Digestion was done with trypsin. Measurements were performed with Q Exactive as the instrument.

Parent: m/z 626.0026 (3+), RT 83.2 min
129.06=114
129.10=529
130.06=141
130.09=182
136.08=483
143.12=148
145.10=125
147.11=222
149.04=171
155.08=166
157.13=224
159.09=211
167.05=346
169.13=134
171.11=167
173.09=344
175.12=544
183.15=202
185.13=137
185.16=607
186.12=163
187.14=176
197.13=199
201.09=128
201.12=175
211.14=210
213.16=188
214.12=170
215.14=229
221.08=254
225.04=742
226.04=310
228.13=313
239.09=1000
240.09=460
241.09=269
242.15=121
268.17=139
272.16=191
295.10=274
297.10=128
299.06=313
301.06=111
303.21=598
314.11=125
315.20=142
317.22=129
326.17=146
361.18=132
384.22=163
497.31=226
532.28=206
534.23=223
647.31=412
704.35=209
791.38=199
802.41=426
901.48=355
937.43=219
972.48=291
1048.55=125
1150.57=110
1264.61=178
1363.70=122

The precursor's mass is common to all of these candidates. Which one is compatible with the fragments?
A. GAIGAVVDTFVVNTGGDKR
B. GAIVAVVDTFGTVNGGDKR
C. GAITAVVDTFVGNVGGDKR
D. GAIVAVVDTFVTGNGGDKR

The answer is C, GAITAVVDTFVGNVGGDKR. Matched ions (b and y): 5 for A, 5 for B, 10 for C and 5 for D.

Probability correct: 99%
Fragment ions:
mz,ion
303.21,y2
175.12,y1
802.41,y8
901.48,y9
532.28,y5
1264.61,y12
1048.55,y10
1363.70,y13
242.15,b3
129.06,b2